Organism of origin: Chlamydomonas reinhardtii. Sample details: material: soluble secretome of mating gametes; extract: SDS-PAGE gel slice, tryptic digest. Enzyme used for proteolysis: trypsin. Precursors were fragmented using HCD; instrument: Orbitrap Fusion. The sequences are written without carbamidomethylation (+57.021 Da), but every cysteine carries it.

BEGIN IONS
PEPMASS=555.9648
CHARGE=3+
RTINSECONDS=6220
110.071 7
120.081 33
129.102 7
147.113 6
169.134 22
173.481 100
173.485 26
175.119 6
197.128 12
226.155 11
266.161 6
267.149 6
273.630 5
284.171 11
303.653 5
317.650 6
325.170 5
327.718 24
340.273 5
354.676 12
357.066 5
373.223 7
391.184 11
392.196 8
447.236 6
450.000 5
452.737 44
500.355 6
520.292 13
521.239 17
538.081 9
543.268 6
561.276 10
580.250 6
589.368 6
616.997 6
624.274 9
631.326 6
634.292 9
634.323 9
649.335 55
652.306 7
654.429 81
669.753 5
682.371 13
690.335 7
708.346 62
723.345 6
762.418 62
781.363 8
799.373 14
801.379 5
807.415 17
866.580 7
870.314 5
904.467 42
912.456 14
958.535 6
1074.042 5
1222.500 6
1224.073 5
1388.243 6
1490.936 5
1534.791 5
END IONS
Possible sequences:
1. KPFFEIPVFNYHK	99%
Elemental formula: C84H116N18O18
Calculated monoisotopic mass: 1664.8715 Da
Precursor mass error: +0.6 ppm
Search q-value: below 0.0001
Measured neutral mass: 1664.873 Da
Order not fixed by the main ion series: K1-P2
Peak labels: 110.071 imm H; 120.081 imm F; 129.102 y1-H2O; 147.113 y1; 169.134 int PV-CO; 197.128 int PV; 226.155 b2; 266.161 y2-H2O; 284.171 y2; 325.170 b5++; 354.676 y5++; 373.223 b3; 392.196 int PFF; 447.236 y3; 452.737 y7++; 520.292 b4; 521.239 int PFFE; 543.268 y4-H2O; 561.276 y4; 631.326 b5-H2O; 634.323 int PFFEI; 649.335 b5; 708.346 y5; 762.418 b6; 807.415 y6; 904.467 y7; 958.535 b8